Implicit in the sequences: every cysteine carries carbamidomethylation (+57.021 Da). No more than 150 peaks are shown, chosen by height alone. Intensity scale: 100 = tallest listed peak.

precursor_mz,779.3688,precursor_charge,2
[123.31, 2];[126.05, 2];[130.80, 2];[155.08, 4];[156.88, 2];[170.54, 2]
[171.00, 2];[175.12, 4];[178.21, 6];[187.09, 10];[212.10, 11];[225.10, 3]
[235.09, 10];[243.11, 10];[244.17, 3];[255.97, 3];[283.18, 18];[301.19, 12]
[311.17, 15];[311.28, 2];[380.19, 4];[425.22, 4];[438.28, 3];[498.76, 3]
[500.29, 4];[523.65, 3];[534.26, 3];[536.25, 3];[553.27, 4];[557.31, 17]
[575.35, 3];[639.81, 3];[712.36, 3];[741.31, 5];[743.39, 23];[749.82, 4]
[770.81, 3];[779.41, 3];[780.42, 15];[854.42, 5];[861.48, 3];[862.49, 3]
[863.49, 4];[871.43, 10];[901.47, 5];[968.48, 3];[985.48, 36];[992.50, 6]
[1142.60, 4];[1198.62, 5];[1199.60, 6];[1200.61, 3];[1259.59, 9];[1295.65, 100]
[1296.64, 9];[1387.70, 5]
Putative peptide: MMPGGVNQWGAQGPK
Chance of being right: 0.99
Competing matches: none
Formula: C67H104N20O19S2; Mass error: +0.2 ppm; Matched intensity: 63%; Cleavages seen: 7 of 14
Ion assignments: 155.08 int. PG, 212.10 int. PGG, 235.09 a2, 243.11 int. NQ, 244.17 y2, 283.18 y3-H2O, 301.19 y3, 311.17 int. PGGV, 425.22 int. PGGVN, 500.29 y5, 534.26 y10-NH3^2+, 553.27 int. PGGVNQ, 557.31 y6, 639.81 y13-NH3^2+, 743.39 y7, 854.42 y8-NH3, 985.48 y9, 1295.65 y13

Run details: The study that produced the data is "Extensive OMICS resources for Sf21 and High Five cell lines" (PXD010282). The study covers Spodoptera frugiperda and Trichoplusia ni. Conditions of this sample: strain: High Five; material: cells; extract: tryptic peptides, high pH reversed-phase prefractionated; method: MaxQuant Andromeda peak list, HCD FTMS. Proteins were proteolysed with trypsin. Processing: isotope clusters collapsed and converted to charge 1; other peaks left as measured.